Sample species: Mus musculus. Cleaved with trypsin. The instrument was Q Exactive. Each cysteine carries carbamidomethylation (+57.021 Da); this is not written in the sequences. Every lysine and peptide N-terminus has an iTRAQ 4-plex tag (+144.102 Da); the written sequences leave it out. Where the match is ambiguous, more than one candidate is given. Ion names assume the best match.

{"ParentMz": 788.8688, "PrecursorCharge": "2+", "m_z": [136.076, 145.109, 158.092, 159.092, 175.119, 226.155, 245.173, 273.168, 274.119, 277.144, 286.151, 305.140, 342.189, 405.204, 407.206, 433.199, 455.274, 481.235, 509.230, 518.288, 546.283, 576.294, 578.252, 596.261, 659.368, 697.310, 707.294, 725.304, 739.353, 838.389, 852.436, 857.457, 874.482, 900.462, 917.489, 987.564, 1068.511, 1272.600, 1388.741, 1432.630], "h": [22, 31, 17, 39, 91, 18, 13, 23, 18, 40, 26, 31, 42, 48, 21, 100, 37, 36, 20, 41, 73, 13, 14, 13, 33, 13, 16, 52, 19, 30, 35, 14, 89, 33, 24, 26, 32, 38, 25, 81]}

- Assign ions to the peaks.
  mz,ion
136.076,Imm-Y
145.109,tag ion
158.092,y_1-NH3
159.092,Imm-W
175.119,y_1
274.119,int. SW
277.144,a_1
286.151,y_2-NH3
305.140,b_1
481.235,a_3
509.230,b_3
576.294,y_4
578.252,b_4-H2O
596.261,b_4
697.310,a_5
707.294,b_5-H2O
725.304,b_5
739.353,y_5
838.389,b_6
852.436,y_6
1068.511,y_8
1272.600,y_10

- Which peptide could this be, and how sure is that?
  CGFSELYSWQR
Match probability: 0.99
Not ruled out: nothing close

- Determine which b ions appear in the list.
  b1, b3, b4, b5 and b6.

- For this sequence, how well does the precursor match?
  Computed m/z 788.8704, giving -2.0 ppm error.

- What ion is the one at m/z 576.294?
  The signal at m/z 576.294 corresponds to y_4, namely the last 4 residues (SWQR), charge 1+.